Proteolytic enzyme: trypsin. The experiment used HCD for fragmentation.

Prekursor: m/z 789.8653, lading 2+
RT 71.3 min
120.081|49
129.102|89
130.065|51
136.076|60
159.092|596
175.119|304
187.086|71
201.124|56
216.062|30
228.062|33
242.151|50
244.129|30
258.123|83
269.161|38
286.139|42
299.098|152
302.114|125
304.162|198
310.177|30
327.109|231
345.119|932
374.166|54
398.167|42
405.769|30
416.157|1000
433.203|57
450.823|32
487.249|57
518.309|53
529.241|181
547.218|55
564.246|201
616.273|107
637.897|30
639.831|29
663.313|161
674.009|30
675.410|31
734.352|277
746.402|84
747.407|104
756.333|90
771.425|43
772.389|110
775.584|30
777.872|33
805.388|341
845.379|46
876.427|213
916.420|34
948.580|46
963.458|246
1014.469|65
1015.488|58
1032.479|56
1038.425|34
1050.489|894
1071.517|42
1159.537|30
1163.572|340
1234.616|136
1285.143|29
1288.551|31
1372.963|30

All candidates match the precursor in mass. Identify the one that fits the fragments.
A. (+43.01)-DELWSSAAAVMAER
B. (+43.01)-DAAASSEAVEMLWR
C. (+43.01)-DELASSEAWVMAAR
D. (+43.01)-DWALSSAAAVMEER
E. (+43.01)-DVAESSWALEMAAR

Option D.

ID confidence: firm
Peak identities:
159.092 → immonium W
175.119 → y1+
201.124 → int LS
242.151 → int AAV
258.123 → int WA
304.162 → y2+
327.109 → b2-H2O+
345.119 → b2+
416.157 → b3+
433.203 → y3+
529.241 → b4+
547.218 → y4-NH3+
564.246 → y4+
616.273 → b5+
663.313 → y5+
734.352 → y6+
756.333 → b7-H2O+
805.388 → y7+
845.379 → b8+
876.427 → y8+
916.420 → b9+
963.458 → y9+
1015.488 → b10+
1032.479 → y10-H2O+
1050.489 → y10+
1163.572 → y11+
1234.616 → y12+